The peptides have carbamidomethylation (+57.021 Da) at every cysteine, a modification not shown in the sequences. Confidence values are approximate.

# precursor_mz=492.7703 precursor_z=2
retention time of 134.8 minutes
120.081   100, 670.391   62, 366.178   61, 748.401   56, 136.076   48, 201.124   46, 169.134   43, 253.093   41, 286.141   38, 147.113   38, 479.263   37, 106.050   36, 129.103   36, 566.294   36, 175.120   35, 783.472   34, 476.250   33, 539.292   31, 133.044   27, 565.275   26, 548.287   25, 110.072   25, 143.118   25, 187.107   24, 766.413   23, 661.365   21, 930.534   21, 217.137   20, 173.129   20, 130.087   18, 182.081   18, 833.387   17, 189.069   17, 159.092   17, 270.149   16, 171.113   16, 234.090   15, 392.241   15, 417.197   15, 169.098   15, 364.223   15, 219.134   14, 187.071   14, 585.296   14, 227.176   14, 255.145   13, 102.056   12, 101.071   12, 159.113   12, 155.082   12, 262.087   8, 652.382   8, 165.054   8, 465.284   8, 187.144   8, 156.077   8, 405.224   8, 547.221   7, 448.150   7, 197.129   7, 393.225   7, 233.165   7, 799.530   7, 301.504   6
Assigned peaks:
ion	m/z
y1	106.050
immonium H	110.072
y2-18	201.124
y2	219.134
b2	253.093
b3	366.178
b4	479.263
b5-18	548.287
b5	566.294
b6-18	661.365
b7-18	748.401
b7	766.413
Ranked matches:
* DHLLSLSLS 70%
* DHLLSISLS 30%
Mass alone cannot separate the I and L versions.

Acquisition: Conditions of this sample: organism: Gallus gallus; fraction: high-pH fraction 7. Digestion protease: trypsin. Run on Q Exactive, fragmented with HCD.